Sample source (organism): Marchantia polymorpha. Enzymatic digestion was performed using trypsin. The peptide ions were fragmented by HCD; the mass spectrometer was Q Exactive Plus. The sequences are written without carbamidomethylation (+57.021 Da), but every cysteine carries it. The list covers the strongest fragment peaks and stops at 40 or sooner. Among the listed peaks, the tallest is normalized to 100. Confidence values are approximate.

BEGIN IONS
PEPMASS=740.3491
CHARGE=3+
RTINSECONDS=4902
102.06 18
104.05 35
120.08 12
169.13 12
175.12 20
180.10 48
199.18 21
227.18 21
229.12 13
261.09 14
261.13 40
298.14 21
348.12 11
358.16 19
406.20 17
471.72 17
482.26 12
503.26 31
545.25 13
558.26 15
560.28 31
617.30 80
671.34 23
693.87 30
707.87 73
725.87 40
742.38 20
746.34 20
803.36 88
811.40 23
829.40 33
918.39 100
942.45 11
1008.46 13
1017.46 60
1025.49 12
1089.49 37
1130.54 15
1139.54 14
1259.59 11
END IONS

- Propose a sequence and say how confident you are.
  LM(ox)PEAIASMEIVDGEGGPGSSR
Match probability: 99%
Other possibilities: n/a

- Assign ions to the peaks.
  [(918.39, "y10"), (803.36, "y9"), (617.30, "y7"), (1017.46, "y11"), (261.13, "b2"), (1089.49, "b10"), (104.05, "imm(M)"), (560.28, "y6"), (503.26, "y5"), (811.40, "b8-H2O"), (671.34, "b6"), (298.14, "internal PEA"), (175.12, "y1"), (746.34, "y8"), (742.38, "b7"), (102.06, "imm(E)"), (406.20, "y4"), (1130.54, "y12"), (558.26, "b5"), (261.09, "internal ME"), (482.26, "internal PEAIA"), (1025.49, "b10-CH4SO"), (348.12, "internal SME")]

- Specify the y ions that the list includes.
  y1, y4, y5, y6, y7, y8, y9, y10, y11 and y12.

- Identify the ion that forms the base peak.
  It is y10 at m/z 918.39: the last 10 residues (DGEGGPGSSR), charge 1+.

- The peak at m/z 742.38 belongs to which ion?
  Ion b7 is the peak at m/z 742.38: the first 7 residues (LMPEAIA), charge 1+.

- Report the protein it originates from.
  Bet v I/Major latex protein domain-containing protein (AXG93_4776s1190, A0A176VUB5), residues 31 to 52.